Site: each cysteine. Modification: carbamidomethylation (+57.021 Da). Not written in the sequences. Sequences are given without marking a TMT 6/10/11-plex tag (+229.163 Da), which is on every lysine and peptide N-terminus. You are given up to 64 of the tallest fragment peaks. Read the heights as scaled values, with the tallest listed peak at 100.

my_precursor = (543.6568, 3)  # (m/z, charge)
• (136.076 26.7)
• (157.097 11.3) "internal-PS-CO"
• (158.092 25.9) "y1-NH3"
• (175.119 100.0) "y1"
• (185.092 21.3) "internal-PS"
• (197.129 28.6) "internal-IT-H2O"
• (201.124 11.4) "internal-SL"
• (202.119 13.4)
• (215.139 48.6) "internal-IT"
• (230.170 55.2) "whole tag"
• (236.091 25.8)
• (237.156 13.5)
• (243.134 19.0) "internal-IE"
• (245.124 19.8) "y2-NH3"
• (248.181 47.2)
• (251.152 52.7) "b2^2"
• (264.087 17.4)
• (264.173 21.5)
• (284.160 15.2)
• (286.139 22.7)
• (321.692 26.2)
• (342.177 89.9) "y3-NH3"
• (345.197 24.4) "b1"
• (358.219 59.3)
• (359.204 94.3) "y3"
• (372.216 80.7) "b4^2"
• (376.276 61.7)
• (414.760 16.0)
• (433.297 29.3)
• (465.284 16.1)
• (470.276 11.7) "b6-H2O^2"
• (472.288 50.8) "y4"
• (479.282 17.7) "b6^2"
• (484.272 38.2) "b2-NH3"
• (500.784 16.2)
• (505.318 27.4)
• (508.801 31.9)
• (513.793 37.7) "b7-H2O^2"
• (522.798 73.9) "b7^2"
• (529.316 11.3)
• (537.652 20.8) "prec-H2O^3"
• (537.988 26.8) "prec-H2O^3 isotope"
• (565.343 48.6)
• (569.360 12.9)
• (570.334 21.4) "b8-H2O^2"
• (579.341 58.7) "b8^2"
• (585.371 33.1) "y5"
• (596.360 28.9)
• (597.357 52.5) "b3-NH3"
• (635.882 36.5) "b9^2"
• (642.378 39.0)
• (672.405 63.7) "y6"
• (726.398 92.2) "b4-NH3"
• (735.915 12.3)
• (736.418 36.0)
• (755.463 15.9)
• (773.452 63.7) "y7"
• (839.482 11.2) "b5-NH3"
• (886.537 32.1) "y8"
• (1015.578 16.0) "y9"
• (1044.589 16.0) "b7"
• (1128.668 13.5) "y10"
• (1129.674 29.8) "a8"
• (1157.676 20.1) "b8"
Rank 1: DRIEITSLLPSR
Confidence: 99%
Formula: C68[13C]4H126N19[15N]O22
Precursor error: +1.6 ppm
Share of listed intensity explained: 69%
Bonds covered: 10 of 11
Source protein: Nucleoporin Nup43 (NUP43, Q8NFH3)
Protein positions: 338-349
Order not shown by the fragments: P10-S11

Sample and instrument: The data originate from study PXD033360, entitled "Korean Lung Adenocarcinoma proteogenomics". Sample origin: Homo sapiens. The sample: material: lung tissue; clinical group: never-smoker lung adenocarcinoma without EGFR or ALK alteration; extract: tryptic peptides, high-pH reversed-phase fraction, global proteome; fraction: 3. The digesting enzyme was trypsin. Note that the data were acquired on Q Exactive with HCD fragmentation.